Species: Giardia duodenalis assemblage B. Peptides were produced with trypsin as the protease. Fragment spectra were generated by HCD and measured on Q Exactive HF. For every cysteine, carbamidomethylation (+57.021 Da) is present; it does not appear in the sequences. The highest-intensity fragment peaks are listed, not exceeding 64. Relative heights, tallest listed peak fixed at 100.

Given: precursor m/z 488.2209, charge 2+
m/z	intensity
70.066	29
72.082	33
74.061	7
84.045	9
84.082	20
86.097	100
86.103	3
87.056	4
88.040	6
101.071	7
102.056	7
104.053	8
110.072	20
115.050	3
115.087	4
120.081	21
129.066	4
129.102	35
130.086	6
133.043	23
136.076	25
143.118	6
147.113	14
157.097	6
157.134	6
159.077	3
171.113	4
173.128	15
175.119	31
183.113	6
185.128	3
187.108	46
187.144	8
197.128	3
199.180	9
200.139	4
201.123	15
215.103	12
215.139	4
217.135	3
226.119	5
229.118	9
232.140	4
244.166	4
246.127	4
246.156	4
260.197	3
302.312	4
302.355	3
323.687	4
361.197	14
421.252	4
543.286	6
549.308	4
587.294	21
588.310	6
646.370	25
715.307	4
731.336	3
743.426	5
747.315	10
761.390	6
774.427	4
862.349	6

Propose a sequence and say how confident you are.
LDCPEWR
P(correct): 99%

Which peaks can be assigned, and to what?
86.097 imm L/I | 175.119 y1 | 70.066 imm P | 133.043 imm C(cam) | 587.294 y4 | 201.123 a2 | 361.197 y2 | 747.315 y5 | 84.045 imm E-H2O | 229.118 b2 | 102.056 imm E | 862.349 y6 | 88.040 imm D